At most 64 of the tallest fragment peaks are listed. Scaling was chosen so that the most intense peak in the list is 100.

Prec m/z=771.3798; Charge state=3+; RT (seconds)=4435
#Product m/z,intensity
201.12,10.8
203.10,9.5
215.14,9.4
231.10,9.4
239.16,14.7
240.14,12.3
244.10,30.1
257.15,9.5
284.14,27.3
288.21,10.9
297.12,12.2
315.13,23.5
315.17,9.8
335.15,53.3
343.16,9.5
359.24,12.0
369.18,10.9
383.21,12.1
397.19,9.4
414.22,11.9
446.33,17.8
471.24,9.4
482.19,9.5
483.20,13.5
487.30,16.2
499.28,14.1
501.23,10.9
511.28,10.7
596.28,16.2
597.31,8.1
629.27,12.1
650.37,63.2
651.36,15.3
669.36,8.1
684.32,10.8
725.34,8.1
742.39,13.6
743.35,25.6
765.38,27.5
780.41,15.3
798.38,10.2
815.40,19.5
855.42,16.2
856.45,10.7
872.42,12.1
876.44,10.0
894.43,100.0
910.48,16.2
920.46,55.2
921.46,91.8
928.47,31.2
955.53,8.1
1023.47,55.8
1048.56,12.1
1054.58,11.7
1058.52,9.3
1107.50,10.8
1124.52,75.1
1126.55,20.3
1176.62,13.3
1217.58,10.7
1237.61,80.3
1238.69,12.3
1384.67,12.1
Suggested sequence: SVNEALSNLFITEEDYQALR (confidence 0.99)
Modified residues: none
Calculated monoisotopic mass: 2311.1332 Da
Precursor error: -6.8 ppm
Intensity explained: 44%
Measured neutral mass: 2311.118 Da
Stretches of unproven order: S1-A5, L6-N8, L19-R20
Marked peaks: 894.43 y7, 1237.61 y10, 1124.52 y9, 650.37 y5, 1023.47 y8, 928.47 b9, 765.38 y6, 815.40 b8, 487.30 y4, 1384.67 y11, 359.24 y3, 501.23 b5, 288.21 y2, 1107.50 y9-NH3, 201.12 internal LS, 684.32 b7-NH3, 315.17 internal LSN, 203.10 internal TE-CO, 215.14 internal IT, 231.10 internal TE, 1058.52 b10-NH3

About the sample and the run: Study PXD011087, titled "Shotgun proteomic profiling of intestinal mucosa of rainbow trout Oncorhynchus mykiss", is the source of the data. Sampled organism(s): Oncorhynchus mykiss. Conditions of this sample: material: posterior intestinal mucosa; treatment: Yersinia ruckeri biotype 2 (A7959-11) bath exposure; time: 3 days post exposure; extract: FASP tryptic digest. Peptides were produced with trypsin as the protease. MS used: TripleTOF 5600.